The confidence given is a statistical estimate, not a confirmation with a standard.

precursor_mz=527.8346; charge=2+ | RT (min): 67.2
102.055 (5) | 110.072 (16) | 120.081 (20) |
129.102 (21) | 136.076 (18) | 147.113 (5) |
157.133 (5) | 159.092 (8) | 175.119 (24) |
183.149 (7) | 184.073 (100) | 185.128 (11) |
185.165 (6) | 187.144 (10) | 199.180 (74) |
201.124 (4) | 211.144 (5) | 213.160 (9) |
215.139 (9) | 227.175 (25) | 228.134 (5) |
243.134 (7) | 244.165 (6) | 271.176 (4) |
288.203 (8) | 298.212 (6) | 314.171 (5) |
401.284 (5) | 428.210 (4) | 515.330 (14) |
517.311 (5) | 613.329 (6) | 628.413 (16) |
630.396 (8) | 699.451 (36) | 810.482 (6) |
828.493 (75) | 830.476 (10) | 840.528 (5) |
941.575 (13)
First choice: LLEALNIIR - near certain
Mods: none
Formula: C48H87N13O13
Share of listed intensity explained: 55%
From protein: ATP-dependent DNA helicase 2 subunit 1 (Irbp, Q23976)
Residues: 50-58
Species: Drosophila melanogaster
Order taken from the database: none
Assignments: immonium E (102.055), AL-CO internal (157.133), y1 (175.119), AL internal (185.128), a2 (199.180), LE-CO internal (215.139), b2 (227.175), LN internal (228.134), LE internal (243.134), y2-NH3 (271.176), y2 (288.203), LEA internal (314.171), y3 (401.284), y4 (515.330), y5 (628.413), y6 (699.451), y7-H2O (810.482), y7 (828.493), y8 (941.575)

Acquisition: Sample source (organism): Drosophila melanogaster. The enzyme used for digestion was trypsin. MS2 spectra: HCD, acquired on Q Exactive.